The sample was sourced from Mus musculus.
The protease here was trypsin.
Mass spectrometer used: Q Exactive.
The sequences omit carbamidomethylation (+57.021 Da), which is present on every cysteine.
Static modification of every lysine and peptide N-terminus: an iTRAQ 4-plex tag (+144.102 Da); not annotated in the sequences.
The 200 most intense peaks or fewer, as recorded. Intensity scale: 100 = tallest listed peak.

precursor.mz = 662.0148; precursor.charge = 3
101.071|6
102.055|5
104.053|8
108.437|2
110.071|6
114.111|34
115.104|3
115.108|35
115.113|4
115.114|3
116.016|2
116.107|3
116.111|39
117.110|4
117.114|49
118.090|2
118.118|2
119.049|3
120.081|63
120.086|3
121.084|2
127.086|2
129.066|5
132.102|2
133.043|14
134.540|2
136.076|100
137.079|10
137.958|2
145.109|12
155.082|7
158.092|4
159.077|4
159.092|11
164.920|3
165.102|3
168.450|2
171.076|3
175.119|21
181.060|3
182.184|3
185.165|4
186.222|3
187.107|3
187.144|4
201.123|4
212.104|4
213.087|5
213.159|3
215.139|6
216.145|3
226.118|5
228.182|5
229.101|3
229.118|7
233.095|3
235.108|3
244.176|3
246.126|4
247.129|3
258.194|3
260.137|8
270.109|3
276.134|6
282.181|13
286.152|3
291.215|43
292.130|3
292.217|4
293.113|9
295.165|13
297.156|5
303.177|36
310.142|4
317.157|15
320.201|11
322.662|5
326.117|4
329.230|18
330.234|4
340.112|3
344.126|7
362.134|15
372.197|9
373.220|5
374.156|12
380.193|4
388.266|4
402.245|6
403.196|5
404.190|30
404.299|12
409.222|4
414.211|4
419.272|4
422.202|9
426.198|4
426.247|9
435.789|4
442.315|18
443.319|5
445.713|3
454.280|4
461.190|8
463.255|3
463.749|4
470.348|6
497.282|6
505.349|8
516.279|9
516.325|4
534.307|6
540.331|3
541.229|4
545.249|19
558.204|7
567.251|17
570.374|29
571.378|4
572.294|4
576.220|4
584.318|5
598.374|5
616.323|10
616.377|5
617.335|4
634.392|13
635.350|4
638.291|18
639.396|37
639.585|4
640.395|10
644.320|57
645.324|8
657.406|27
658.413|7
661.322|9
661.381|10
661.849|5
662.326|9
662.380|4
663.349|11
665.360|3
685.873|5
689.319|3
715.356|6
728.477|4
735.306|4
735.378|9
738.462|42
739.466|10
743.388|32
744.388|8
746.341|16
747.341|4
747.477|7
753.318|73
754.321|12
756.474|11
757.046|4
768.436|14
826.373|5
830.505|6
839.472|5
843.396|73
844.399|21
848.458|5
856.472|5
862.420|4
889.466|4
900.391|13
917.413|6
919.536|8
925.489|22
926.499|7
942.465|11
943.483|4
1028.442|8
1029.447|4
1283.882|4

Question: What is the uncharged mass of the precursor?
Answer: Applying (m/z − 1.00728) × 3 yields 1983.023 Da.

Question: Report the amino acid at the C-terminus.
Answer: That is arginine (R).

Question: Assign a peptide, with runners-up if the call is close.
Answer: GDPMVVLSVVPGAAEDQR
Reliability: high, 99%

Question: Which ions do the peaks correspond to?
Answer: 843.396 [y8] | 644.320 [b5] | 117.114 [reporter] | 116.111 [reporter] | 303.177 [y2] | 115.108 [reporter] | 114.111 [reporter] | 743.388 [b6] | 925.489 [b8-H2O] | 844.399 [y8 isotope] | 175.119 [y1] | 545.249 [b4] | 746.341 [y7] | 317.157 [b2] | 145.109 [cleaved tag] | 942.465 [y9] | 616.323 [a5] | 422.202 [y8^2+] | 645.324 [b5 isotope] | 104.053 [immonium M] | 744.388 [b6 isotope] | 926.499 [b8-H2O isotope] | 344.126 [internal-DPM] | 101.071 [immonium Q] | 102.055 [immonium E] | 226.118 [internal-PGA] | 297.156 [internal-PGAA] | 826.373 [y8-NH3] | 856.472 [b7] | 541.229 [internal-PGAAED] | 747.341 [y7 isotope] | 158.092 [y1-NH3] | 414.211 [b3] | 117.110 [reporter] | 115.113 [reporter] | 426.198 [internal-PGAAE] | 689.319 [y6] | 116.107 [reporter] | 115.114 [reporter] | 286.152 [y2-NH3] | 115.104 [reporter] | 118.118 [reporter isotope]

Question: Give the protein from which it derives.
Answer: Thioredoxin domain-containing protein 15 (Txndc15, Q6P6J9), residues 74 to 91.